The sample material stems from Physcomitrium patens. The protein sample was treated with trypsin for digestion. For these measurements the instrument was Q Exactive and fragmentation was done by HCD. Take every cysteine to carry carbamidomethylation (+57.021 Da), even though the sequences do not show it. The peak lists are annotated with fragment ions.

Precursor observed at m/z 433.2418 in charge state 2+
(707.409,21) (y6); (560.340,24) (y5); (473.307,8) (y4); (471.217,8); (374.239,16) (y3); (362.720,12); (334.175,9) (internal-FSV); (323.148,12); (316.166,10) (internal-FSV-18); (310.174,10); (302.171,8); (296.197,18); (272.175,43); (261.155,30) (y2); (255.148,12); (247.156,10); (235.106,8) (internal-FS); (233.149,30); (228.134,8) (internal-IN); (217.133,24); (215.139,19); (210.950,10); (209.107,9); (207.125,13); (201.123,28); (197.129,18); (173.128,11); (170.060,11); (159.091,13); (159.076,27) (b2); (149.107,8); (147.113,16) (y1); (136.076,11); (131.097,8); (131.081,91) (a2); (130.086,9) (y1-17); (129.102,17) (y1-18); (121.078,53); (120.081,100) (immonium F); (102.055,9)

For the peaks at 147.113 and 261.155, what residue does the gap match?
The difference is 114.042, which corresponds to asparagine (N), residue mass 114.043.

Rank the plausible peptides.
SAFSVINK (99%)

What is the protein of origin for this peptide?
Uncharacterized protein (LOC112278414, A0A2K1IAE2), residues 91 to 98; the same sequence is also encoded elsewhere (other genes: 1).

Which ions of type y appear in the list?
y1, y2, y3, y4, y5 and y6.

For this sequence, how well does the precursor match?
That is an error of -1.7 ppm, since the calculated m/z is 433.2425.

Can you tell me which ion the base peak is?
m/z: 120.081 | Ion: immonium F | Description: the immonium ion of phenylalanine